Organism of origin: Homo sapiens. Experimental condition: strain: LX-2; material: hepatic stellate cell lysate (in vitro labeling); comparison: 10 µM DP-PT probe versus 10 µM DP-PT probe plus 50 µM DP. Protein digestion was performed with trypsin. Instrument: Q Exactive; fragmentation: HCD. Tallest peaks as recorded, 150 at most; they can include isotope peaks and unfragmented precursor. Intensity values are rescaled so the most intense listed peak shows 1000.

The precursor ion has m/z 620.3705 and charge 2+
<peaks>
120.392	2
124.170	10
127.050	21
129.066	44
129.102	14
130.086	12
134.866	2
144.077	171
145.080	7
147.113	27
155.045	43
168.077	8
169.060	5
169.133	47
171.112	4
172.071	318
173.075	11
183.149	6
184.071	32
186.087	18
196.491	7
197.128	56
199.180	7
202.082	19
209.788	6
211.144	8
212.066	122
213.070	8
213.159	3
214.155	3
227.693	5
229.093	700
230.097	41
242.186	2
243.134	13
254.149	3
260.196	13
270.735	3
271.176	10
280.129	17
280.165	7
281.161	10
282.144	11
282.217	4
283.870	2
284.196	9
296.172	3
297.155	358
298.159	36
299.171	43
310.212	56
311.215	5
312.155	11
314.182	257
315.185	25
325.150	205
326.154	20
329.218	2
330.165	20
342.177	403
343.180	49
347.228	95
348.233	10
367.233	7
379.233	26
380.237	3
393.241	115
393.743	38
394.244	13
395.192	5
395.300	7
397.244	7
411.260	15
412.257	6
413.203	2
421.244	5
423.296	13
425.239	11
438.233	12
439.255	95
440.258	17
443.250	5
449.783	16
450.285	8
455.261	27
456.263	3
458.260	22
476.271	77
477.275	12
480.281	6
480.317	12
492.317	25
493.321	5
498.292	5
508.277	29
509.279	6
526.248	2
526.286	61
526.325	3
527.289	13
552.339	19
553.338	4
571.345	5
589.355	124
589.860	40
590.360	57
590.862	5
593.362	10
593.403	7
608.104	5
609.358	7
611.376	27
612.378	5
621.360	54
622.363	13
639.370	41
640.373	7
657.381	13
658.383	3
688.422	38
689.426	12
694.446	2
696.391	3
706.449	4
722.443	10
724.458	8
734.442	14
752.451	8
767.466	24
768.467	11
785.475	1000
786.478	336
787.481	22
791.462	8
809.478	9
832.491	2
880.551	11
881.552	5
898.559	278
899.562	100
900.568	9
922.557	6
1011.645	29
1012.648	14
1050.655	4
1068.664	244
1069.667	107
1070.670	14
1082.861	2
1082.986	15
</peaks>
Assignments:
ion	m/z
y1-H2O	129.102
y1-NH3	130.086
a1	144.077
a1 M+1	145.080
y1	147.113
int. PV-CO	169.133
int. GL	171.112
b1	172.071
b1 M+1	173.075
int. LP-CO	183.149
int. PV	197.128
int. LP	211.144
b2-NH3	212.066
b2-NH3 M+1	213.070
int. VL	213.159
b2	229.093
b2 M+1	230.097
y2-H2O	242.186
int. LE	243.134
y2	260.196
int. GLL	284.196
int. LPV	310.212
int. LPV M+1	311.215
int. LES-H2O	312.155
a3	314.182
a3 M+1	315.185
b3-NH3	325.150
b3-NH3 M+1	326.154
y3-H2O	329.218
int. LES	330.165
b3	342.177
b3 M+1	343.180
y3	347.228
y3 M+1	348.233
y7++	393.241
y7++ M+1	393.743
y7++ M+2	394.244
int. LLPV	423.296
b4-NH3	438.233
int. PVLE	439.255
int. PVLE M+1	440.258
int. LESL	443.250
y8++	449.783
y8++ M+1	450.285
b4	455.261
b4 M+1	456.263
y4-H2O	458.260
y4	476.271
y4 M+1	477.275
int. PVLES	526.286
y10-NH3++	526.325
int. PVLES M+1	527.289
y5-H2O	571.345
y5	589.355
y5 M+1	590.360
int. PVLESL	639.370
int. PVLESL M+1	640.373
y6	688.422
y6 M+1	689.426
y7-H2O	767.466
y7-H2O M+1	768.467
y7	785.475
y7 M+1	786.478
y7 M+2	787.481
y8-H2O	880.551
y8-H2O M+1	881.552
y8	898.559
y8 M+1	899.562
y8 M+2	900.568
y9	1011.645
y9 M+1	1012.648
y10-H2O	1050.655
y10	1068.664
y10 M+1	1069.667
y10 M+2	1070.670
Candidate: [+43.0058]-QGLLPVLESLK
Certainty: 75%
Measured neutral mass: 1238.726 Da